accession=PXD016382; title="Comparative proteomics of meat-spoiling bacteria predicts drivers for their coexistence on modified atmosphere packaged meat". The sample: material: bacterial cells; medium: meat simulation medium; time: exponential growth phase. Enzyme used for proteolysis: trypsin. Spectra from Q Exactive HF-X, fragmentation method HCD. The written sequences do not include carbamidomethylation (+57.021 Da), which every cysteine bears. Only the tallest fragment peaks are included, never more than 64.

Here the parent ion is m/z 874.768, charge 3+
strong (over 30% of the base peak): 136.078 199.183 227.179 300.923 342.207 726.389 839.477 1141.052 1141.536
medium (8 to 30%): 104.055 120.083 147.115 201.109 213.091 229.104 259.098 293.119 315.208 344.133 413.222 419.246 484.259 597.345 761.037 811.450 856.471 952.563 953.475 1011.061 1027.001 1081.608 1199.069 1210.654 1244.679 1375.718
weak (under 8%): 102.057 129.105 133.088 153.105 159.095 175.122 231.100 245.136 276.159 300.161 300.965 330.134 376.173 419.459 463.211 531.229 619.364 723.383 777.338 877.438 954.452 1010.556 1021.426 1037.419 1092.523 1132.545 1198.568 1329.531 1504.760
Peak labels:
- y1 +K, 147.115
- y2 +E, 276.159
- y3 +H, 413.222
- y4 +A, 484.259
- y5 +L, 597.345
- y6 +E, 726.389
- y7 +I, 839.477
- y8 +L, 952.563
- y9 +E, 1081.608
- y10 +Y, 1244.679
- y11 +M, 1375.718
- y12 +E, 1504.760
- y17^2, 1027.001
- y18^2 +M, 1092.523
- y19^2 +P, 1141.052
- y19^3, 761.037
- y20^2 +D, 1198.568
- b2 +LI, 227.179
- b3 +D, 342.207
- y1-H2O, 129.105
- y19-NH3^2, 1132.545
- a2, 199.183
- internal PM-CO, 201.109
- internal DP, 213.091
- internal PM, 229.104
- internal EE-CO, 231.100
- internal EE, 259.098
- internal YE, 293.119
- internal DPM, 344.133
- internal PMF, 376.173
- Imm-E, 102.057
- Imm-M, 104.055
- Imm-F, 120.083
- Imm-Y, 136.078
- y20^2 M+1, 1199.069
Proposed peptides:
#1 LIDPMFGTNEEMYELIELAHEK (99%)
Mods: none
Formula: C117H180N26O38S2
Bonds covered: 16 of 21
Precursor neutral mass: 2621.282 Da
Residues the ladder does not order: F6-E10